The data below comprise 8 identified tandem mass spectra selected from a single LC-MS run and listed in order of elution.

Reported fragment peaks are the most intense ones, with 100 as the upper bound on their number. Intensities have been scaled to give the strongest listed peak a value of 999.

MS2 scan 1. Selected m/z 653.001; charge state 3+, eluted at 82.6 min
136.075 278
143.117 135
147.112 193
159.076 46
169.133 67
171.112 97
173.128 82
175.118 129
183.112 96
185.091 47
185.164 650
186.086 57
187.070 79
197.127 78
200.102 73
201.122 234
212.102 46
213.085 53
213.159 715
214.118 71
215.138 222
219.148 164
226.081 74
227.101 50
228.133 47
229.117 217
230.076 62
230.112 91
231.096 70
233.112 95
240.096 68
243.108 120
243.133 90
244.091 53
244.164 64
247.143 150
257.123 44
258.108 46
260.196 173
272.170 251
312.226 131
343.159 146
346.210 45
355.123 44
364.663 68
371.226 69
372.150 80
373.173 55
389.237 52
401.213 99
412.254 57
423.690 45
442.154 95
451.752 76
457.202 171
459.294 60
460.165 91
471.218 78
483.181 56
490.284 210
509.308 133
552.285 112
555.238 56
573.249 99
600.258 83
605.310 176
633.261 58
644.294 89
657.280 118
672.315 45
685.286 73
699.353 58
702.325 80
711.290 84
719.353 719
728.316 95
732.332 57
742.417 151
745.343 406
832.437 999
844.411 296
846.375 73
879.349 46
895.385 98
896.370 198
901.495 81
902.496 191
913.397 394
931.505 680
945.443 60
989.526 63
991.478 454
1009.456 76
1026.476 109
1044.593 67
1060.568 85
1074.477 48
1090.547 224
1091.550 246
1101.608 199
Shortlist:
* VENQEGAQGLVINDTELK, 99%
Chemical formula: C82H137N23O32 | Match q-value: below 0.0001 | From protein: Adenylyl cyclase-associated protein (CAP1, A0A671U7N5) | Protein positions: 333-350
Ion assignments: 147.112 = y1, 201.122 = a2, 229.117 = b2, 240.096 = int EGA-H2O, 257.123 = int GAQ, 258.108 = int EGA, 260.196 = y2, 343.159 = b3, 371.226 = y3-H2O, 372.150 = int ENQ, 389.237 = y3, 460.165 = int NDTE, 471.218 = b4, 490.284 = y4, 600.258 = b5, 605.310 = y5, 657.280 = b6, 702.325 = y6-NH3, 711.290 = b7-NH3, 719.353 = y6, 728.316 = b7, 832.437 = y7, 895.385 = b9-H2O, 896.370 = b9-NH3, 913.397 = b9, 931.505 = y8, 1009.456 = b10-NH3, 1026.476 = b10, 1044.593 = y9, 1101.608 = y10

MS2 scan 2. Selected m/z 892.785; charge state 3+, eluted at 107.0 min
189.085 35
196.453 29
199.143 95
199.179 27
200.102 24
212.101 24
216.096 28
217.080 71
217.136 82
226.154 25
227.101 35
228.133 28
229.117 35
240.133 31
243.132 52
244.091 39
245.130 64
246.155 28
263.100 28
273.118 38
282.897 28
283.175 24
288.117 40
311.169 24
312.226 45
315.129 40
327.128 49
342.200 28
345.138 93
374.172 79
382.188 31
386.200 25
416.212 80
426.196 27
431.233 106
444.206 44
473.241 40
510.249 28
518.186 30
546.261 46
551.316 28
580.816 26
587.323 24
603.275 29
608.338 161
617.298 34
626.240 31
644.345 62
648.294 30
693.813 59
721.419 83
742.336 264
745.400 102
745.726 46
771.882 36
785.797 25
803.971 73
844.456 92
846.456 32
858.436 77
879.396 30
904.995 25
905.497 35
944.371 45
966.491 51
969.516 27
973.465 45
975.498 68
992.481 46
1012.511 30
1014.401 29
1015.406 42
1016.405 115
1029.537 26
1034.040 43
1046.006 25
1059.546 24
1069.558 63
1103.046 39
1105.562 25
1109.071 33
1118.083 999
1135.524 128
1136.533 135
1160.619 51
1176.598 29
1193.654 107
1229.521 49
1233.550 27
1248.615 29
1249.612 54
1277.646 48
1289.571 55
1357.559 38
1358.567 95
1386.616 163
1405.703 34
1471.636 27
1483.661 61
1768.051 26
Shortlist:
* MLEVLGPKPDLPPGGSDDLQADAANR, 99%
Chemical formula: C114H186N32O40S | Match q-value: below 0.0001 | From protein: Gelsolin (GSN, A0A671YZN2) | Protein positions: 259-284
Ion assignments: 212.101 = int PGG, 217.136 = a2, 245.130 = b2, 283.175 = int GPK, 315.129 = int QAD, 342.200 = int LEV, 374.172 = b3, 431.233 = y4, 473.241 = b4, 546.261 = y5, 551.316 = int PKPDL, 617.298 = y6, 693.813 = y14++, 742.336 = y15++, 858.436 = y8, 966.491 = b19++, 973.465 = y9, 1046.006 = y21++, 1193.654 = b11, 1289.571 = y13, 1386.616 = y14, 1483.661 = y15

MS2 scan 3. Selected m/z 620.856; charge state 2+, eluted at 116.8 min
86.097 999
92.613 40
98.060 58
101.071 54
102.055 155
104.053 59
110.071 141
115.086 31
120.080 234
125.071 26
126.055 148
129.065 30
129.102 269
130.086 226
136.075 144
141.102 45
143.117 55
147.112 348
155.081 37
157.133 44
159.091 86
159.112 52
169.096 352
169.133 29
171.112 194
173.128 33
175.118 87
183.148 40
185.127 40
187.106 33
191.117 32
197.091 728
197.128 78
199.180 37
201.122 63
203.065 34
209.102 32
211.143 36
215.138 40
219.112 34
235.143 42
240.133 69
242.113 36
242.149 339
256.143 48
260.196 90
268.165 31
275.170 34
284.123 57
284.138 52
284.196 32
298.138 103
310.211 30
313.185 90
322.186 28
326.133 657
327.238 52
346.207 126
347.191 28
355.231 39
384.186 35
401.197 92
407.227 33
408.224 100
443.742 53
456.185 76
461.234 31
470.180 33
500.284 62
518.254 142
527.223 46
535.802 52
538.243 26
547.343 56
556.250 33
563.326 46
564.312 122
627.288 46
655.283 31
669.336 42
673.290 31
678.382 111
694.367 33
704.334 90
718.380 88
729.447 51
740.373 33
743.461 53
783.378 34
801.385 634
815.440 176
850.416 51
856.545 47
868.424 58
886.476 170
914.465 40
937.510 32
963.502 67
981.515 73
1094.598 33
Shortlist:
* LGALAHMSSLLK, 99%
Chemical formula: C55H97N15O15S | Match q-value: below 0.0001 | From protein: Plakophilin 1 (PKP1, A0A671YI06) | Protein positions: 575-586
Ion assignments: 86.097 = imm. L/I, 104.053 = imm. M, 110.071 = imm. H, 129.102 = y1-H2O, 130.086 = y1-NH3, 143.117 = a2, 147.112 = y1, 171.112 = b2, 242.149 = b3, 260.196 = y2, 313.185 = int GALA, 322.186 = int LAH, 327.238 = a4, 355.231 = b4, 408.224 = y7++, 443.742 = y8++, 500.284 = y9++, 535.802 = y10++, 547.343 = y5, 563.326 = b6, 564.312 = y11++, 678.382 = y6, 694.367 = b7, 815.440 = y7, 850.416 = b9-H2O, 868.424 = b9, 886.476 = y8, 963.502 = b10-H2O, 981.515 = b10, 1094.598 = b11

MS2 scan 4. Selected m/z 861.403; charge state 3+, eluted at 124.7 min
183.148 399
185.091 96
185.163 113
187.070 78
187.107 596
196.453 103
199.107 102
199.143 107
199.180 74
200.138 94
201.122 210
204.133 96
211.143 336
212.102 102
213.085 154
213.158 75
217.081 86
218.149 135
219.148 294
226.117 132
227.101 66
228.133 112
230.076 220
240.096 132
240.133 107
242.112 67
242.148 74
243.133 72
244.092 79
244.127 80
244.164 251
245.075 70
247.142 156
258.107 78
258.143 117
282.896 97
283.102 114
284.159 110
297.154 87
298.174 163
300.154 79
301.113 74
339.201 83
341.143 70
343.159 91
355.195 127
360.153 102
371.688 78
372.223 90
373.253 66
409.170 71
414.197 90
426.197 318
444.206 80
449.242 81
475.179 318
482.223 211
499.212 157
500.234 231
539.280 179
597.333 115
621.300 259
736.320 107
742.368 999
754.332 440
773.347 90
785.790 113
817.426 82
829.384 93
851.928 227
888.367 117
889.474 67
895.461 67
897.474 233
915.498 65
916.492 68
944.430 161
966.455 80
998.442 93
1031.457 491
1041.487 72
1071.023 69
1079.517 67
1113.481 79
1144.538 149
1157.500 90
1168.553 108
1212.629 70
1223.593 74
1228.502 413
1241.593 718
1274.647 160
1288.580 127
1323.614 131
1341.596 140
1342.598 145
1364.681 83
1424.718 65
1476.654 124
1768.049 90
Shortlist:
* DPQPTTNPFDDIPLSSDPSADQPK, 99%
Chemical formula: C111H168N28O43 | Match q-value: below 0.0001 | From protein: Rab11 family-interacting protein 1-like (rab11fip1a, A0A671U9P5) | Protein positions: 498-521
Ion assignments: 185.091 = a2, 213.085 = b2, 244.127 = y4++, 244.164 = y2, 298.174 = int PLS, 300.154 = int PTT, 341.143 = b3, 355.195 = y3-NH3, 360.153 = int PFD, 371.688 = y7++, 372.223 = y3, 414.197 = int PTTN, 475.179 = int PFDD, 499.212 = int PSADQ, 500.234 = int PLSSD, 621.300 = y12++, 736.320 = b7-H2O, 742.368 = y7, 754.332 = b7, 944.430 = y9, 998.442 = b9, 1031.457 = y10, 1113.481 = b10, 1144.538 = y11, 1223.593 = y12-H2O, 1228.502 = b11, 1241.593 = y12, 1341.596 = b12, 1342.598 = b12 M+1

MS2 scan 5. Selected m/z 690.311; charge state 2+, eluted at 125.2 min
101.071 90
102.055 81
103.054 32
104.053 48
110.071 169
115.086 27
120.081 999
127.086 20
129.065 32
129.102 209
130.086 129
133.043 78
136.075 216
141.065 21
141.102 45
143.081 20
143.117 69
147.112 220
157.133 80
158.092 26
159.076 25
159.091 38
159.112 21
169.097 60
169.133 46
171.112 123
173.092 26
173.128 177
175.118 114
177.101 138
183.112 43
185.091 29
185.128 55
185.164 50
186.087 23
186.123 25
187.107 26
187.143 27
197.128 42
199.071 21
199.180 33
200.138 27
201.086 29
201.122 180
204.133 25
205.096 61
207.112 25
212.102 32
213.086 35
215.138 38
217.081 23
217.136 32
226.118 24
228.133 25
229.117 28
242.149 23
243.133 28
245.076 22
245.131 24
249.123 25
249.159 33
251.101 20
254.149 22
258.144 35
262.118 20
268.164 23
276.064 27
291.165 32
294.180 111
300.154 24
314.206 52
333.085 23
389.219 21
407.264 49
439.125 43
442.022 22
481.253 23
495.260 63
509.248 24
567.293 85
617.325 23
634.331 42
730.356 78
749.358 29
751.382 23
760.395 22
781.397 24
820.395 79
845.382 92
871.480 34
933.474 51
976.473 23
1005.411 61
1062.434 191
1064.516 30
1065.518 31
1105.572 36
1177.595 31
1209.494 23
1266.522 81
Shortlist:
* LGFGC(cam)DYC(cam)LFK, 99%
Chemical formula: C63H90N14O17S2 | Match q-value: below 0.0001 | From protein: Eukaryotic translation initiation factor 4E family member 1c (eif4e1c, A0A671YPX2) | Protein positions: 78-88
Ion assignments: 120.081 = imm. F, 129.102 = y1-H2O, 130.086 = y1-NH3, 133.043 = imm. C(cam), 136.075 = imm. Y, 143.117 = a2, 147.112 = y1, 171.112 = b2, 177.101 = int GF-CO, 205.096 = int GF, 262.118 = int GFG, 276.064 = int C(cam)D, 294.180 = y2, 333.085 = int GC(cam)D, 407.264 = y3, 439.125 = int C(cam)DY, 567.293 = y4, 730.356 = y5, 845.382 = y6, 1005.411 = y7, 1062.434 = y8, 1209.494 = y9, 1266.522 = y10

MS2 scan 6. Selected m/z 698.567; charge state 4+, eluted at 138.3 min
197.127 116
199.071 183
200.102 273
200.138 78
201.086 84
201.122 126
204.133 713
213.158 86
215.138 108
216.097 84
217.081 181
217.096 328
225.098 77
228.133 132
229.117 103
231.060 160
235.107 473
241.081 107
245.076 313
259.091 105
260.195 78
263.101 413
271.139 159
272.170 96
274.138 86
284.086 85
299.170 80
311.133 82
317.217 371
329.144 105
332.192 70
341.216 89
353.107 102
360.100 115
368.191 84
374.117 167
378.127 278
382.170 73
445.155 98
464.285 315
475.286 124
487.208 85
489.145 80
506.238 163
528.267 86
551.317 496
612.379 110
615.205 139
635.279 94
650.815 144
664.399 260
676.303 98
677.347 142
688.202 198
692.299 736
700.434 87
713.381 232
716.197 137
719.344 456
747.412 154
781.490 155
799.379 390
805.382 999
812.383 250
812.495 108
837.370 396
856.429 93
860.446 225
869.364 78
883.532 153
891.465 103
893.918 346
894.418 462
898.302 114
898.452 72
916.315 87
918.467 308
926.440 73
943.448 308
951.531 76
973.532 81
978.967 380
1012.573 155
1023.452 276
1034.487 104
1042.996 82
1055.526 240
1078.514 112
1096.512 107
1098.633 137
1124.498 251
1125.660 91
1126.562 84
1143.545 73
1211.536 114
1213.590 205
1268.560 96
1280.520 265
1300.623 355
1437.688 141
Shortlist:
* FDDEEAQAVYWHSSAHILGEAMER, 99%
Chemical formula: C122H175N33O41S | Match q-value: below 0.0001 | From protein: threonine--tRNA ligase (TARS1, A0A671XAR7) | Protein positions: 195-218
Ion assignments: 235.107 = a2, 263.101 = b2, 271.139 = int AQA, 299.170 = int QAV, 311.133 = int EAQ-H2O, 329.144 = int EAQ, 360.100 = int DDE, 374.117 = int DEE, 378.127 = b3, 445.155 = int DEEA, 487.208 = int YWH, 489.145 = int DDEE, 506.238 = y4, 528.267 = y9++, 635.279 = y5, 650.815 = y12++, 692.299 = y6, 719.344 = y13++, 805.382 = y7, 812.383 = y14++, 893.918 = y15++, 894.418 = y15++ M+1, 918.467 = y8, 943.448 = y16++, 978.967 = y17++, 1034.487 = y18-NH3++, 1042.996 = y18++, 1055.526 = y9, 1078.514 = y19++, 1126.562 = y10, 1213.590 = y11, 1300.623 = y12, 1437.688 = y13

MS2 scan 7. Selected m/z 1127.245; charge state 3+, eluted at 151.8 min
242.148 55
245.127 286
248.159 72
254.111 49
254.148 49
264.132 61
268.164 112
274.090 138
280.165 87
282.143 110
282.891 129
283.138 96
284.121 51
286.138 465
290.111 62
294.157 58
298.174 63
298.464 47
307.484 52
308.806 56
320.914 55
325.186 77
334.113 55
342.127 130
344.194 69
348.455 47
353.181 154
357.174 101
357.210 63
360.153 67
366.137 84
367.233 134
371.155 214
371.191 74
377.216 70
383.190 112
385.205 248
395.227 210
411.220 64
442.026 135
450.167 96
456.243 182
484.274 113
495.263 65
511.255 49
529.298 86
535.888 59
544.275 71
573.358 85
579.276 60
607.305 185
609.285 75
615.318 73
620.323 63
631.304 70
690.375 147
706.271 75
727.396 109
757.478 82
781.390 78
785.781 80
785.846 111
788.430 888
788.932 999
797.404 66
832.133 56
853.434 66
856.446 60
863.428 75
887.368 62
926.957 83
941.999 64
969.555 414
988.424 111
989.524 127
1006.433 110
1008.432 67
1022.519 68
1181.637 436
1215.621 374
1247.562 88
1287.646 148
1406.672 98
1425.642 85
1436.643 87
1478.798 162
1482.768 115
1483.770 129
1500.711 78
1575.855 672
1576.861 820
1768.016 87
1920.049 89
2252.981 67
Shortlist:
* DVAVAPDESFESLTPFVPPSIPDPDAILLEAK, 90%
Chemical formula: C155H239N33O51 | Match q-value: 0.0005 | From protein: TAP binding protein like (tapbpl, A0A671WL64) | Protein positions: 57-88
Ion assignments: 242.148 = int AVA, 264.132 = int PPS-H2O, 268.164 = int VAP, 280.165 = int PSI-H2O, 282.143 = int PPS, 284.121 = int APD, 286.138 = b3, 298.174 = int PSI, 342.127 = int PDE, 344.194 = int PFV, 357.210 = a4, 383.190 = int VAPD, 385.205 = b4, 395.227 = int PPSI, 456.243 = b5, 573.358 = y5, 607.305 = int PPSIPD, 609.285 = int PDPDAI, 757.478 = y7, 788.430 = y15++, 788.932 = y15++ M+1, 969.555 = y9, 1181.637 = y11, 1478.798 = y14, 1575.855 = y15, 1576.861 = y15 M+1

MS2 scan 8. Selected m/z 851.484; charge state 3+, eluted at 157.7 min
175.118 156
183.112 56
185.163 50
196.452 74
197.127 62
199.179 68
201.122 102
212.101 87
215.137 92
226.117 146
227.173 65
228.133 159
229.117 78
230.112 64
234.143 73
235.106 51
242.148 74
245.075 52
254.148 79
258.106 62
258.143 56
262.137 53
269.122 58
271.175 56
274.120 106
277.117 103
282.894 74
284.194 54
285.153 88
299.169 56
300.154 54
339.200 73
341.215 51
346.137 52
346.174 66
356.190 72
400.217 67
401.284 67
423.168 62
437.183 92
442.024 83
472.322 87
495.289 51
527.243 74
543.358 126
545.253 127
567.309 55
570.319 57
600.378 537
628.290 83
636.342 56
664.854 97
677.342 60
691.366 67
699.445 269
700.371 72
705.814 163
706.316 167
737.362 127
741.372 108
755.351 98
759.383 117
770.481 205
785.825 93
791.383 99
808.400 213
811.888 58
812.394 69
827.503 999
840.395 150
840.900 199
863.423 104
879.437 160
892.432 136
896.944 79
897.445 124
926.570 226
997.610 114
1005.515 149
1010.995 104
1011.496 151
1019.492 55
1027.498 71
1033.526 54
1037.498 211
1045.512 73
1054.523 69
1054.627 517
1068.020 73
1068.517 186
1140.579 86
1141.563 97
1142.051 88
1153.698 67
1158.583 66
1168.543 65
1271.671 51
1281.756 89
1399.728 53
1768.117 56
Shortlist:
* ATDSGLTLGQTLLGAVGAVGAVGAALLR, 99%
Chemical formula: C111H194N32O36 | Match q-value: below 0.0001 | From protein: Microtubule actin crosslinking factor 1 (MACF1, A0A671XC21) | Protein positions: 577-604
Ion assignments: 175.118 = y1, 197.127 = int LT-H2O, 199.179 = int LL-CO, 212.101 = int QT-H2O, 215.137 = int LT, 227.173 = int LL, 228.133 = int GAV, 230.112 = int QT, 242.148 = int LGA, 258.143 = int SGL, 271.175 = y2-NH3, 284.194 = int LLG, 285.153 = int GAVG, 299.169 = int LGQ, 341.215 = int LGAV, 400.217 = int TLGQ, 401.284 = y3, 472.322 = y4, 527.243 = b6-H2O, 543.358 = y5, 545.253 = b6, 600.378 = y6, 628.290 = b7-H2O, 699.445 = y7, 741.372 = b8-H2O, 759.383 = b8, 770.481 = y8, 827.503 = y9, 926.570 = y10, 997.610 = y11, 1027.498 = b11-H2O, 1045.512 = b11, 1054.627 = y12, 1140.579 = b12-H2O, 1141.563 = b12-NH3, 1153.698 = y13, 1158.583 = b12, 1271.671 = b13, 1281.756 = y15, 1399.728 = b15

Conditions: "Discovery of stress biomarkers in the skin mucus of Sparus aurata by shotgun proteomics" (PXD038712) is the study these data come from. Sample organism: Sparus aurata. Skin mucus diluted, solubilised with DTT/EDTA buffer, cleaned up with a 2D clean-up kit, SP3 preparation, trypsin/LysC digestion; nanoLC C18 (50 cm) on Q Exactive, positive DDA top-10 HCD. Sample details: material: skin mucus; treatment: hypoxia. Protein digestion was performed with trypsin. The instrument used was Q Exactive.